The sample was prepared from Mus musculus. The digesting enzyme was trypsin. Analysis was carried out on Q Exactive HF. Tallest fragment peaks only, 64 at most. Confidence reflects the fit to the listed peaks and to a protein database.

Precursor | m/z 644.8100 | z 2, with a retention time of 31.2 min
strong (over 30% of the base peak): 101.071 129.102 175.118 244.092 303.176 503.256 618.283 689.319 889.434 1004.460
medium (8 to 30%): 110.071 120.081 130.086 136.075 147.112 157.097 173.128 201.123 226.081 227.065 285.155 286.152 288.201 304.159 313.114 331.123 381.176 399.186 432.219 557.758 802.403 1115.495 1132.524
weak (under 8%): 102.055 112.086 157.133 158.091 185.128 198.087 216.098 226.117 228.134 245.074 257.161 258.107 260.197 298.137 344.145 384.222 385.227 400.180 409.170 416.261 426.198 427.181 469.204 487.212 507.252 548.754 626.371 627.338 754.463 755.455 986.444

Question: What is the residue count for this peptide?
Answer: Length: 12 residues.

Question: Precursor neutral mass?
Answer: It is 1287.605 Da, since (m/z − 1.00728) × 2 gives that value.

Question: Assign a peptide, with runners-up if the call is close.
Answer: GVQDSIADAEQR
Assignment confidence: near certain, 99%
Next best: none in contention

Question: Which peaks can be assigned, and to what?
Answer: {"175.118": "y1", "303.176": "y2", "432.219": "y3", "503.256": "y4", "618.283": "y5", "689.319": "y6", "802.403": "y7", "889.434": "y8", "1004.460": "y9", "1132.524": "y10", "157.097": "b2", "285.155": "b3", "400.180": "b4", "487.212": "b5", "986.444": "b10", "158.091": "y1-17", "286.152": "y2-17", "1115.495": "y10-17", "557.758": "y10-18^2", "469.204": "b5-18", "129.102": "a2", "257.161": "a3", "157.133": "IA-28 internal", "173.128": "SI-28 internal", "185.128": "IA internal", "201.123": "SI internal", "216.098": "QD-28 internal", "228.134": "VQ internal", "244.092": "QD internal", "258.107": "EQ internal", "313.114": "QDS-18 internal", "331.123": "QDS internal", "101.071": "imm(Q)", "102.055": "imm(E)", "112.086": "imm(R-17)"}

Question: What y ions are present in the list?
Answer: y1, y2, y3, y4, y5, y6, y7, y8, y9 and y10.